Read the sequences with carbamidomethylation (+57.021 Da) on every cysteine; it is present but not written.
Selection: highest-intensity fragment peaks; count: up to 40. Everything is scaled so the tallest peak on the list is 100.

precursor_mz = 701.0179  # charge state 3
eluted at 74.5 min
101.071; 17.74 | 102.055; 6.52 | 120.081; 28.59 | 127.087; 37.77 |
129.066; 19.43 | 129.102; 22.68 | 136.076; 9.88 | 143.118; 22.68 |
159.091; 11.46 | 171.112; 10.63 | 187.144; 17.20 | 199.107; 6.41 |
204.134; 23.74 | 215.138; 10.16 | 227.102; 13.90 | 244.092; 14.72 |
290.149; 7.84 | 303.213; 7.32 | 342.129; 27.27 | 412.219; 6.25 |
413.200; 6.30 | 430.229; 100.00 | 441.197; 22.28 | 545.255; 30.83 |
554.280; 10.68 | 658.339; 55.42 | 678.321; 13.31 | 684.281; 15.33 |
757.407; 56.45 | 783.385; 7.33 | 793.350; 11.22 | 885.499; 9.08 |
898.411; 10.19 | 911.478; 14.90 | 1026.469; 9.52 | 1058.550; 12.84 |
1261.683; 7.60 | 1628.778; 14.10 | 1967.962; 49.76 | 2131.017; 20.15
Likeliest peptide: GADPEDVITGAFK[Carbamyl]VLDPEGK
Est. probability: 90%
Modifications: carbamylation on K13
Intensity explained: 70%
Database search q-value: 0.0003
Neutral mass: 2100.032 Da
Order not shown by the fragments: G1-A2, P4-V7, I8-T9, G10-A11, F12-K13, P17-E18, G19-K20
Identified fragments:
101.071; 17.74 = a2 | 102.055; 6.52 = immonium E | 120.081; 28.59 = immonium F | 127.087; 37.77 = n/a |
129.066; 19.43 = b2 | 129.102; 22.68 = y1-H2O | 136.076; 9.88 = n/a | 143.118; 22.68 = n/a |
159.091; 11.46 = n/a | 171.112; 10.63 = n/a | 187.144; 17.20 = internal-IT-CO | 199.107; 6.41 = internal-PE-CO |
204.134; 23.74 = y2 | 215.138; 10.16 = internal-IT | 227.102; 13.90 = internal-PE | 244.092; 14.72 = b3 |
290.149; 7.84 = n/a | 303.213; 7.32 = n/a | 342.129; 27.27 = internal-DPE | 412.219; 6.25 = y4-H2O |
413.200; 6.30 = y4-NH3 | 430.229; 100.00 = y4 | 441.197; 22.28 = internal-PEDV | 545.255; 30.83 = y5 |
554.280; 10.68 = internal-PEDVI | 658.339; 55.42 = y6 | 678.321; 13.31 = n/a | 684.281; 15.33 = b7 |
757.407; 56.45 = y7 | 783.385; 7.33 = n/a | 793.350; 11.22 = n/a | 885.499; 9.08 = n/a |
898.411; 10.19 = b9 | 911.478; 14.90 = y8-NH3 | 1026.469; 9.52 = b11 | 1058.550; 12.84 = y9-NH3 |
1261.683; 7.60 = n/a | 1628.778; 14.10 = n/a | 1967.962; 49.76 = n/a | 2131.017; 20.15 = n/a

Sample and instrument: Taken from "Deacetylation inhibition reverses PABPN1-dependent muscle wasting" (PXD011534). Sample: Mus musculus. Sample conditions: genotype: PABPN1 knockdown (shRNA); extract: acetyl-lysine peptide enrichment. The enzyme used for digestion was trypsin. The instrument in this experiment was Q Exactive.